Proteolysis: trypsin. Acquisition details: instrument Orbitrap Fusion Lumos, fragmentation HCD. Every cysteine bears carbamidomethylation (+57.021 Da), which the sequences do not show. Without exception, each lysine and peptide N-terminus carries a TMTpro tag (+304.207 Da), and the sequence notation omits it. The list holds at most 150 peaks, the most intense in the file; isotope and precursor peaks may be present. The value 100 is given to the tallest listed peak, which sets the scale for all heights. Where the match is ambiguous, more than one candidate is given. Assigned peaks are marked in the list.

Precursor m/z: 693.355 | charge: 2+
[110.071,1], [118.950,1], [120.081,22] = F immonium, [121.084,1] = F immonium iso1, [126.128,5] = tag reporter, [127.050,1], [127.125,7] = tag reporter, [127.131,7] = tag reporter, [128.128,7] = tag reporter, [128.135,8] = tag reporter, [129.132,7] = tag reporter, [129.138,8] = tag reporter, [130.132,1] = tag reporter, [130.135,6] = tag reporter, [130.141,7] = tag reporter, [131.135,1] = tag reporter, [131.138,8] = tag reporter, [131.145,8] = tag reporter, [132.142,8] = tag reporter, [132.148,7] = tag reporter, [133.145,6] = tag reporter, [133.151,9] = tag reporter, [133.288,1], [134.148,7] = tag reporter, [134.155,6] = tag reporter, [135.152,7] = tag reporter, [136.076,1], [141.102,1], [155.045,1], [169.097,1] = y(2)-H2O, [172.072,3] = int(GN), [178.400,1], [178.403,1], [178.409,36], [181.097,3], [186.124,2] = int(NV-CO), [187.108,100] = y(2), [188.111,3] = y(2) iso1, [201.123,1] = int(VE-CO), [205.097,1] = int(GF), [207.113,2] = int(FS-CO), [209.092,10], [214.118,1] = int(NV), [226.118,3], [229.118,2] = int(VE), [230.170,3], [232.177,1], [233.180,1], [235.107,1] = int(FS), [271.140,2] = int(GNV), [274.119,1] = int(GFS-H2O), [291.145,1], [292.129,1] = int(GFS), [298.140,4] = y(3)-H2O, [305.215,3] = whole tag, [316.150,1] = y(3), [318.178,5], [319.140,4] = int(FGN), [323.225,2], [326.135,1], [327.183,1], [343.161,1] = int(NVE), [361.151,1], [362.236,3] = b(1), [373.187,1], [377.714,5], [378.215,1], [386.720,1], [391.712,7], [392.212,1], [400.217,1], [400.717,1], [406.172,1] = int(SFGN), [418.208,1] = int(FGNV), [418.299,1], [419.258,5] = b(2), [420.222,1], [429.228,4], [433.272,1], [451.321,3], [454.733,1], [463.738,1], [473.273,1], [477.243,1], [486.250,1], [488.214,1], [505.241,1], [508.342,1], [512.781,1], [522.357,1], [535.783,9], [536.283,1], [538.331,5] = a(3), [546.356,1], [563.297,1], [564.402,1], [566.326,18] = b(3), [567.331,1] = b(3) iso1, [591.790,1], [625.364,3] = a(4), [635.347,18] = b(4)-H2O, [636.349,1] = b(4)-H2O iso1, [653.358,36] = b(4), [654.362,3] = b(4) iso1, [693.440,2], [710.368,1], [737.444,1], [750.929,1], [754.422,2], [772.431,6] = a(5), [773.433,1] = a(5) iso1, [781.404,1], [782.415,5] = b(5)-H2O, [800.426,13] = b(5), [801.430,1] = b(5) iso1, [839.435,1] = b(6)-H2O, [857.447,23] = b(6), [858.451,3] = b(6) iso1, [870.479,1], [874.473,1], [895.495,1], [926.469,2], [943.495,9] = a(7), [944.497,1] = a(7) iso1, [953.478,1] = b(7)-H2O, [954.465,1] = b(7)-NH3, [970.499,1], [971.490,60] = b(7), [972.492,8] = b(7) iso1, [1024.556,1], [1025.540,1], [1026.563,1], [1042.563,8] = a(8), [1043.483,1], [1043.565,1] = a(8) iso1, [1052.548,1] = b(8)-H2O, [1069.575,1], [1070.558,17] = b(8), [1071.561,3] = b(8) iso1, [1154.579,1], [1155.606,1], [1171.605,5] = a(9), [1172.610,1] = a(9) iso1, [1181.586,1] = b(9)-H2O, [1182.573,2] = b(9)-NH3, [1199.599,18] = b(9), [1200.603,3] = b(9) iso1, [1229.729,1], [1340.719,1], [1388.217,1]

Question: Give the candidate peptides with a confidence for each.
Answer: GGFSFGNVEPA, probability 99%

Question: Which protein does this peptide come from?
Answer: Nuclear pore complex protein Nup153 (NUP153, P49790), residues 1080 to 1090.

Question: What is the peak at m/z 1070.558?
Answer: The m/z 1070.558 peak is b(8), meaning the first 8 residues (GGFSFGNV), charge 1+.